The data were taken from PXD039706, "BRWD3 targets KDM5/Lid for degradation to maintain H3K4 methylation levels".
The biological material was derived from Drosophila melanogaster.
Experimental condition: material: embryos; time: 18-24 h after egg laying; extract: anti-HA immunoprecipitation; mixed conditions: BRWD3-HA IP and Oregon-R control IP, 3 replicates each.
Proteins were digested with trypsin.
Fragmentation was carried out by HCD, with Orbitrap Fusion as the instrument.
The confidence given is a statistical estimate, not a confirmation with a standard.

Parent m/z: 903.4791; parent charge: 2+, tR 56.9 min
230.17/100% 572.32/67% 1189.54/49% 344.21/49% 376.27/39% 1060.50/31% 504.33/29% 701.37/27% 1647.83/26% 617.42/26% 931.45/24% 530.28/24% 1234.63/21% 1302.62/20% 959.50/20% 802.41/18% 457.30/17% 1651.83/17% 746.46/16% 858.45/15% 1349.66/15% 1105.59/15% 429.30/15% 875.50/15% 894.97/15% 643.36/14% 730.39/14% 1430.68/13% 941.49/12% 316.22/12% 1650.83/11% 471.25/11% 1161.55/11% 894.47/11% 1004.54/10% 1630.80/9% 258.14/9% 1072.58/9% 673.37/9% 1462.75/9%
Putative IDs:
1. [TMT6plex]-NLDETEEELQK[TMT6plex], probability 99%
Monoisotopic mass: 1804.9460 Da
Error: -1.3 ppm
Backbone bonds with an ion: 10 of 10
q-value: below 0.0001
Neutral mass: 1804.944 Da
Peak annotations: intact tag at 230.17, a1 at 316.22, b1 at 344.21, y1 at 376.27, a2 at 429.30, b2 at 457.30, y2 at 504.33, b3 at 572.32, y3 at 617.42, a4 at 673.37, b4 at 701.37, y4 at 746.46, b5 at 802.41, y5 at 875.50, precursor-18^2 at 894.47, precursor-17^2 at 894.97, b6 at 931.45, y6 at 1004.54, b7 at 1060.50, y7 at 1105.59, a8 at 1161.55, b8 at 1189.54, y8 at 1234.63, b9 at 1302.62, y9 at 1349.66, b10 at 1430.68, y10 at 1462.75